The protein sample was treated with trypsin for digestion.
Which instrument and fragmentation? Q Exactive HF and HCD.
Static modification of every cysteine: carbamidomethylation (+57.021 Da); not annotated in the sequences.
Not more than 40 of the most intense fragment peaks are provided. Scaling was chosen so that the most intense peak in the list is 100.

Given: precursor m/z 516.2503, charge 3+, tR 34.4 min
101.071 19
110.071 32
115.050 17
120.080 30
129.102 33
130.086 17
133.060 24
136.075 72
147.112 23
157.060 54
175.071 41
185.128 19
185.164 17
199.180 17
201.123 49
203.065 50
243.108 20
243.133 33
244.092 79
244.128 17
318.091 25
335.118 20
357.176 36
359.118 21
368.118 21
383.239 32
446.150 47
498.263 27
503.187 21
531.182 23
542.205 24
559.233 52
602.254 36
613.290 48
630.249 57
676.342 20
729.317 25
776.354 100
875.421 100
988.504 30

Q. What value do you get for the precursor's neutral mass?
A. Taking the proton mass 1.00728 off the m/z and then multiplying by 3 gives 1545.729 Da.

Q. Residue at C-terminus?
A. The residue is lysine (K).

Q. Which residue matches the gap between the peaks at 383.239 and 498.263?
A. gap=115.024; residue=aspartate (D); residue mass=115.027

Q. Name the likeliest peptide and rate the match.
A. SDDQLIVYDDHVK
Probability: 99%

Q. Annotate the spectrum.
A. 101.071 -> imm Q, 110.071 -> imm H, 129.102 -> y1-H2O+, 130.086 -> y1-NH3+, 136.075 -> imm Y, 147.112 -> y1+, 175.071 -> a2+, 203.065 -> b2+, 244.092 -> int(DQ), 318.091 -> b3+, 357.176 -> int(DQL), 359.118 -> int(DDQ), 368.118 -> int(DDH), 383.239 -> y3+, 446.150 -> b4+, 498.263 -> y4+, 531.182 -> int(YDDH), 542.205 -> b5-NH3+, 559.233 -> b5+, 613.290 -> y5+, 776.354 -> y6+, 875.421 -> y7+, 988.504 -> y8+

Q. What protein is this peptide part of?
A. Uncharacterized protein LOC116301762 (LOC116301762, A0A6P8IJX0, Actinia tenebrosa), residues 294 to 306.

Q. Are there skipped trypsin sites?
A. No missed sites.